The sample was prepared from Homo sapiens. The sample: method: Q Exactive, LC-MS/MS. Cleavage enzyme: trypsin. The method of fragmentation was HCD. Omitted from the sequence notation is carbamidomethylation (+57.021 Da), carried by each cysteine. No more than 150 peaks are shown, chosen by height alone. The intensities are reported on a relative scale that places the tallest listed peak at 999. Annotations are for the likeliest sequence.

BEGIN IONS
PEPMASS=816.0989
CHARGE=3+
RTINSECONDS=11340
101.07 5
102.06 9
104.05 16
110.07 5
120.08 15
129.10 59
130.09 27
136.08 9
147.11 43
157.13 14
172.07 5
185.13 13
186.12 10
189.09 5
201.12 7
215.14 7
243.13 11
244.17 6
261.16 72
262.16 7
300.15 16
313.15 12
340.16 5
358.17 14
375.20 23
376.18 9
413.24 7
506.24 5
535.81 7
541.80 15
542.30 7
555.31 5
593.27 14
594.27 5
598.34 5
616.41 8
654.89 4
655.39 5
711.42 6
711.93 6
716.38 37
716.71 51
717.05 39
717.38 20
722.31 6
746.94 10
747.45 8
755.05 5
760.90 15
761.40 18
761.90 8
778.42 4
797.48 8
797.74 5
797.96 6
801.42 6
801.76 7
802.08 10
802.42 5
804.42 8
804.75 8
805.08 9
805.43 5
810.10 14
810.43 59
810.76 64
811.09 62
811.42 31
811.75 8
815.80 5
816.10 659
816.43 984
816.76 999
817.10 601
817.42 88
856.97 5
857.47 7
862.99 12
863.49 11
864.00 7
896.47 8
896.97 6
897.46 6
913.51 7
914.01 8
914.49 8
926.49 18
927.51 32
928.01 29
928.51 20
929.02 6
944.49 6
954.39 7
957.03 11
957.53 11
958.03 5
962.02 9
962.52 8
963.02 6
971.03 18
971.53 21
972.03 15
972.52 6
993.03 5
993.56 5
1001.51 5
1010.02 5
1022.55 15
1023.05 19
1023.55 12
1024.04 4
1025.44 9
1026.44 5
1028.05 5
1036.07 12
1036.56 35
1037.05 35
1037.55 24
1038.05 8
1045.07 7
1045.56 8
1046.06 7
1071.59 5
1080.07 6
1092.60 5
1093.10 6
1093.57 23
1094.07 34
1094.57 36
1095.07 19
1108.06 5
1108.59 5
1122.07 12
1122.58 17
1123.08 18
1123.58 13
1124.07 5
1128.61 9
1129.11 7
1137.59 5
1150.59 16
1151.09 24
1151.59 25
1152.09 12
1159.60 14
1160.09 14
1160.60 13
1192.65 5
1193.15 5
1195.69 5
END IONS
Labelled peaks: 147.11 y1; 261.16 y3; 375.20 y4; 506.24 y5; 593.27 y6; 722.31 y7; 1025.44 y10; 760.90 y14^2; 896.47 y16^2; 716.38 y19^3; 185.13 b2; 300.15 b3; 413.24 b4; 926.49 b8; 541.80 b9^2; 1195.69 b10; 598.34 b10^2; 654.89 b11^2; 711.42 b12^2; 746.94 b13^2; 862.99 b15^2; 927.51 b16^2; 971.03 b17^2; 1036.56 b18^2; 1093.57 b19^2; 1122.07 b20^2; 1150.59 b21^2; 129.10 y1-H2O; 130.09 y1-NH3; 186.12 y2-H2O; 358.17 y4-NH3; 962.02 b17-H2O^2; 157.13 a2; 810.10 p-H2O^3; 810.43 p-NH3^3; 816.10 p^3; 172.07 int NG; 215.14 int IE-CO; 243.13 int IE; 102.06 E immonium; 104.05 M immonium; 262.16 y3 iso1; 542.30 b9^2 iso1; 655.39 b11^2 iso1; 711.93 b12^2 iso1; 716.71 y19^3 iso1; 717.05 y19^3 iso2; 717.38 y19^3 iso3; 747.45 b13^2 iso1; 761.40 y14^2 iso1; 761.90 y14^2 iso2; 810.76 p-NH3^3 iso1; 811.09 p-NH3^3 iso2; 811.42 p-NH3^3 iso3; 816.43 p^3 iso1; 816.76 p^3 iso2; 817.10 p^3 iso3; 863.49 b15^2 iso1; 864.00 b15^2 iso2; 896.97 y16^2 iso1; 928.01 b16^2 iso1; 928.51 b16^2 iso2; 929.02 b16^2 iso3; 962.52 b17-H2O^2 iso1; 963.02 b17-H2O^2 iso2; 971.53 b17^2 iso1; 972.03 b17^2 iso2; 1026.44 y10 iso1; 1037.05 b18^2 iso1; 1037.55 b18^2 iso2; 1038.05 b18^2 iso3; 1094.07 b19^2 iso1; 1094.57 b19^2 iso2; 1095.07 b19^2 iso3; 1122.58 b20^2 iso1; 1123.08 b20^2 iso2; 1123.58 b20^2 iso3; 1151.09 b21^2 iso1; 1151.59 b21^2 iso2; 1152.09 b21^2 iso3
What it could be:
1. LADLIERDRLLLATMESMNGGK [99%]
Explained intensity: 89%